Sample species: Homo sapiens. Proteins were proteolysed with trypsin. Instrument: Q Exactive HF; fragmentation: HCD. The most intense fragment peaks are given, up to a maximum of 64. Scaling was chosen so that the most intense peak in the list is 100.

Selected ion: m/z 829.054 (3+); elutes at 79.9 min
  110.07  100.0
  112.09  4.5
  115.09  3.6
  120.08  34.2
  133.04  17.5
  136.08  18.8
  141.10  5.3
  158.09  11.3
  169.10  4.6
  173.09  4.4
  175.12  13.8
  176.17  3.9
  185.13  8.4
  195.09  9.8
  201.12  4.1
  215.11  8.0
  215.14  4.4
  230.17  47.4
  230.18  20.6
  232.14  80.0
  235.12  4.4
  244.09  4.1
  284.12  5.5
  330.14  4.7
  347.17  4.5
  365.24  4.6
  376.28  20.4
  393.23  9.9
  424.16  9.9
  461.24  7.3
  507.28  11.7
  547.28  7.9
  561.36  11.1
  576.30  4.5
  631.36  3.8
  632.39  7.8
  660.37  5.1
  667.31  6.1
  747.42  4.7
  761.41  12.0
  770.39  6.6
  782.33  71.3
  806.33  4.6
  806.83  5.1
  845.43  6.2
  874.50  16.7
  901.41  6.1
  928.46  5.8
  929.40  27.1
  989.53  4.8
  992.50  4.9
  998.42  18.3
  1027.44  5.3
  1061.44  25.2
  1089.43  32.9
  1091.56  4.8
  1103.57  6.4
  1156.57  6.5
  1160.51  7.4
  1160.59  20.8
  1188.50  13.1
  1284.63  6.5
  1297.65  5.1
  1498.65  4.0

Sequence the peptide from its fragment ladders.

With a charge of 3+, the precursor at m/z 829.054 amounts to 2484.140 Da as a neutral molecule.

The y ladder begins at 19.018 (water plus a proton) and is read from the C-terminus:
y1 175.12: +156.10 = R
y2 232.14: +57.02 = G
y3 347.17: +115.03 = D
y5 547.28: +200.11 = maybe L/I + S, or T + V; order not shown
y6 660.37: +113.09 = L/I
y7 761.41: +101.04 = T
y8 874.50: +113.09 = L/I
y9 989.53: +115.03 = D
y10 1103.57: +114.04 = N
y11 1160.59: +57.02 = G
y12 1297.65: +137.06 = H
End of the y ladder to MH+: 1187.50 = a stretch of undetermined residues

b ions, from the N-terminus, starting at a proton (1.007):
b1 393.23: +392.22 = Y with the terminal +229.16
b2 507.28: +114.05 = N
b3 667.31: +160.03 = C(+57.02)
b4 782.33: +115.02 = D
b5 929.40: +147.07 = F
b6 1089.43: +160.03 = C(+57.02)
b7 1188.50: +99.07 = V

From these steps alone: [+229.1629]-YNC[+57.0215]DFC[+57.0215]VHGNDLTL[200.11 Da]DGR. Read L as L or I.

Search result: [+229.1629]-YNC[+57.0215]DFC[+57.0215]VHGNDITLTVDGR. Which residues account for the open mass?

The gap of 200.11 is TV, calculated 200.116.
Calculated mass 2484.136 Da; observed 2484.140 Da.

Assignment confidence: 99%
What each peak is: y(1) +R = 175.12, y(2) +G = 232.14, y(3) +D = 347.17, y(5) +TV = 547.28, y(6) +L = 660.37, y(7) +T = 761.41, y(8) +I = 874.50, y(9) +D = 989.53, y(10) +N = 1103.57, y(11) +G = 1160.59, y(12) +H = 1297.65, b(1) +[+229.1629]-Y = 393.23, b(2) +N = 507.28, b(3) +C[+57.0215] = 667.31, b(4) +D = 782.33, b(5) +F = 929.40, b(6) +C[+57.0215] = 1089.43, b(7) +V = 1188.50, b(11) 2+ = 806.33, y(1)-NH3 = 158.09, y(2)-NH3 = 215.11, y(3)-NH3 = 330.14, y(16)-NH3 2+ = 901.41, a(1) = 365.24, a(6) = 1061.44, a(7) = 1160.51, internal-HG = 195.09, internal-TV = 201.12, internal-IT = 215.14, internal-HGND = 424.16, immonium H = 110.07, immonium R-NH3 = 112.09, immonium F = 120.08, immonium C(cam) = 133.04, immonium Y = 136.08, whole tag = 230.17, b(11) 2+ 13C = 806.83
Apparently also in the isolation window: [+229.1629]-VYYDGTVEQHPFGEAAYPADGADAGQK[+229.1629] (4+), giving y(1) = 376.28, y(3) = 561.36, y(4) = 632.39, y(5) = 747.42, b(4) = 770.39, b(6) = 928.46, b(8) = 1156.57, b(9) = 1284.63